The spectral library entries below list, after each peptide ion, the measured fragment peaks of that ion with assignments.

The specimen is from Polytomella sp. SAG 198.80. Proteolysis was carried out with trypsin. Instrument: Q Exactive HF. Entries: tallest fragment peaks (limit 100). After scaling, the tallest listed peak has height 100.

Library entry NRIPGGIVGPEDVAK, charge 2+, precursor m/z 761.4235
> 129.103 / 2 <y1-H2O>
> 136.076 / 4
> 147.113 / 2 <y1>
> 175.119 / 2
> 210.026 / 8
> 212.041 / 1
> 218.150 / 4 <y2>
> 244.167 / 1
> 249.160 / 4
> 268.014 / 2
> 271.152 / 1 <b2>
> 285.040 / 2
> 299.139 / 4
> 317.219 / 3 <y3>
> 327.134 / 1
> 342.131 / 2 <internal PED>
> 355.199 / 1
> 384.236 / 3 <b3>
> 389.149 / 7
> 399.152 / 5 <internal GPED>
> 432.247 / 3 <y4>
> 439.216 / 2
> 444.293 / 8
> 470.222 / 1
> 474.240 / 3
> 498.222 / 2
> 502.235 / 7
> 503.151 / 2
> 514.240 / 2
> 551.248 / 1
> 559.322 / 1
> 587.312 / 3
> 595.324 / 3
> 603.318 / 4 <b12²⁺>
> 615.315 / 2
> 648.333 / 3
> 658.347 / 3 <y6>
> 660.372 / 2
> 680.423 / 3 <a7>
> 698.339 / 8 <y7-NH3>
> 708.418 / 14 <b7>
> 715.362 / 12 <y7>
> 747.400 / 10
> 752.911 / 13 <prec-NH3²⁺>
> 779.485 / 9 <a8>
> 793.404 / 9
> 807.486 / 33 <b8>
> 814.427 / 3 <y8>
> 862.436 / 11
> 864.507 / 17 <b9>
> 1025.456 / 17
> 1096.492 / 76
> 1130.484 / 13
> 1138.599 / 17
> 1205.628 / 100 <b12>
> 1304.689 / 22 <b13>
> 1312.591 / 16
> 1347.729 / 15
> 1375.724 / 34 <b14>
Certainty: very strong

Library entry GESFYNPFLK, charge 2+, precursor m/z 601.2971
> 102.055 / 2 <imm. E>
> 110.071 / 1
> 115.087 / 1
> 120.081 / 8 <imm. F>
> 124.039 / 2
> 129.102 / 4 <y1-H2O>
> 130.086 / 3 <y1-NH3>
> 136.076 / 6 <imm. Y>
> 138.055 / 2
> 141.066 / 9
> 147.113 / 5 <y1>
> 159.076 / 14 <a2>
> 172.073 / 1
> 173.129 / 1
> 175.119 / 2
> 185.164 / 1
> 187.071 / 17 <b2>
> 197.127 / 1
> 201.123 / 2
> 202.052 / 1
> 204.134 / 3
> 207.112 / 15 <internal SF-CO>
> 212.103 / 2 <internal NP>
> 213.159 / 3
> 214.100 / 2
> 217.133 / 5 <internal PF-CO>
> 219.080 / 1
> 229.119 / 3
> 235.108 / 4 <internal SF>
> 238.082 / 2
> 245.128 / 13 <internal PF>
> 256.092 / 8 <b3-H2O>
> 260.196 / 11 <y2>
> 262.152 / 1
> 274.102 / 5 <b3>
> 275.173 / 1
> 278.113 / 8 <internal YN>
> 283.144 / 3 <internal FY-CO>
> 285.156 / 4
> 289.116 / 1
> 297.155 / 2
> 300.158 / 1
> 303.112 / 3
> 311.138 / 3 <internal FY>
> 317.218 / 3
> 358.213 / 13 <internal PFL>
> 359.172 / 6 <internal NPF>
> 371.188 / 4
> 375.164 / 7 <internal YNP>
> 380.159 / 4 <internal SFY-H2O>
> 388.199 / 3
> 398.169 / 3 <internal SFY>
> 403.158 / 3 <b4-H2O>
> 407.262 / 9 <y3>
> 416.194 / 4
> 430.302 / 3
> 443.261 / 5
> 444.195 / 2
> 472.250 / 4
> 492.215 / 4
> 494.246 / 5
> 504.317 / 100 <y4>
> 512.210 / 6 <internal SFYN>
> 522.230 / 5 <internal FYNP>
> 556.311 / 5
> 585.279 / 6
> 618.365 / 39 <y5>
> 630.290 / 8
> 638.322 / 6
> 732.402 / 18
> 781.421 / 88 <y6>
> 829.469 / 8
> 831.488 / 10
> 892.391 / 8
> 928.494 / 26 <y7>
> 946.491 / 14
> 1015.516 / 41 <y8>
Certainty: very strong

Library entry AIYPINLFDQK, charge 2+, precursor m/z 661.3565
> 120.080 / 3 <imm. F>
> 129.102 / 1 <y1-H2O>
> 136.075 / 11 <imm. Y>
> 147.112 / 1 <y1>
> 157.133 / 6 <a2>
> 183.148 / 3
> 185.127 / 5 <b2>
> 191.117 / 4
> 212.101 / 3
> 219.111 / 1
> 228.133 / 2 <internal IN>
> 233.127 / 1 <internal YP-CO>
> 249.158 / 3
> 258.142 / 3 <y2-NH3>
> 261.122 / 1 <internal YP>
> 275.169 / 4 <y2>
> 303.169 / 1
> 312.153 / 3
> 325.186 / 6 <internal PIN>
> 334.175 / 1
> 363.163 / 1
> 390.195 / 4 <y3>
> 410.275 / 1
> 425.235 / 3
> 438.268 / 5 <internal PINL>
> 480.253 / 2
> 487.766 / 11 <y8²⁺>
> 490.228 / 1 <internal NLFD>
> 533.302 / 1
> 537.262 / 8 <y4>
> 561.299 / 2
> 569.297 / 6 <y9²⁺>
> 573.319 / 2
> 584.305 / 7
> 590.328 / 2
> 593.335 / 5
> 609.346 / 2
> 614.289 / 1
> 648.298 / 4
> 650.343 / 10 <y5>
> 689.261 / 2
> 700.362 / 15 <internal PINLFD>
> 706.421 / 6
> 717.385 / 2
> 724.357 / 5
> 732.397 / 5
> 747.356 / 3 <y6-NH3>
> 764.390 / 36 <y6>
> 793.401 / 6
> 825.404 / 6
> 828.418 / 6
> 842.395 / 12
> 846.446 / 17
> 863.411 / 13
> 877.470 / 25 <y7>
> 906.393 / 9
> 935.475 / 6
> 945.512 / 5
> 956.497 / 8
> 974.523 / 100 <y8>
> 1046.589 / 40
> 1137.589 / 22 <y9>
Certainty: very strong

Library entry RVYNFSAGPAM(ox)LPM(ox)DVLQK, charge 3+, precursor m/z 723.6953
> 120.080 / 2 <b2-NH3²⁺>
> 129.102 / 1 <y1-H2O>
> 147.112 / 1 <y1>
> 226.117 / 1 <internal AGP>
> 233.130 / 1
> 258.143 / 2 <y2-NH3>
> 268.164 / 1
> 275.170 / 1 <y2>
> 316.127 / 3
> 360.119 / 4 <internal PM(ox)D>
> 367.190 / 1
> 373.148 / 2
> 375.189 / 4 <b6-H2O²⁺>
> 384.190 / 2 <b6²⁺>
> 388.253 / 4 <y3>
> 395.189 / 2
> 410.707 / 2 <b7-H2O²⁺>
> 422.237 / 2
> 423.720 / 8 <y7²⁺>
> 429.211 / 2 <internal PAM(ox)L>
> 431.195 / 2
> 439.214 / 2 <b8-H2O²⁺>
> 448.221 / 5 <b8²⁺>
> 459.187 / 7 <internal PM(ox)DV>
> 480.268 / 2
> 487.321 / 4 <y4>
> 496.751 / 4 <b9²⁺>
> 508.276 / 3
> 523.259 / 3 <b10-H2O²⁺>
> 528.782 / 3
> 532.264 / 4 <b10²⁺>
> 533.278 / 9 <b4>
> 544.275 / 2
> 553.251 / 1
> 559.279 / 2
> 563.283 / 1
> 572.271 / 6 <internal PM(ox)DVL>
> 600.413 / 2
> 602.345 / 4 <y5>
> 605.823 / 2 <y11-CH4SO²⁺>
> 616.331 / 5
> 625.292 / 1
> 630.325 / 1
> 634.328 / 2
> 636.330 / 3
> 637.825 / 2 <y11²⁺>
> 644.351 / 2
> 652.347 / 8 <a5>
> 654.328 / 2
> 658.343 / 2
> 663.320 / 1 <b5-NH3>
> 680.347 / 13 <b5>
> 685.370 / 3
> 700.324 / 5 <internal PM(ox)DVLQ>
> 705.360 / 1
> 709.349 / 1
> 727.423 / 3
> 729.373 / 4
> 739.382 / 3 <a6>
> 743.356 / 5
> 749.371 / 16 <b6-H2O>
> 763.370 / 2
> 767.378 / 16 <b6>
> 778.377 / 2
> 782.436 / 46 <y7-CH4SO>
> 792.404 / 2
> 800.420 / 7
> 810.419 / 22 <a7>
> 817.386 / 2
> 820.403 / 9 <b7-H2O>
> 828.417 / 4 <y7-H2O>
> 834.406 / 2
> 838.416 / 30 <b7>
> 846.433 / 64 <y7>
> 850.409 / 5
> 859.412 / 6
> 867.442 / 15 <a8>
> 877.418 / 9 <b8-H2O>
> 895.433 / 100 <b8>
> 902.493 / 2
> 913.507 / 12
> 959.507 / 21 <y8>
> 961.465 / 8
> 975.507 / 3
> 1000.519 / 4
> 1012.545 / 8
> 1035.526 / 15 <a10>
> 1038.476 / 4
> 1042.550 / 9 <y9-CH4SO>
> 1050.490 / 3
> 1056.562 / 26
> 1063.524 / 36 <b10>
> 1106.540 / 12 <y9>
> 1118.573 / 15
> 1146.561 / 15 <b11-CH4SO>
> 1210.560 / 22 <b11>
> 1231.641 / 17
> 1259.642 / 9 <b12-CH4SO>
> 1295.641 / 12
> 1323.625 / 12
Certainty: very strong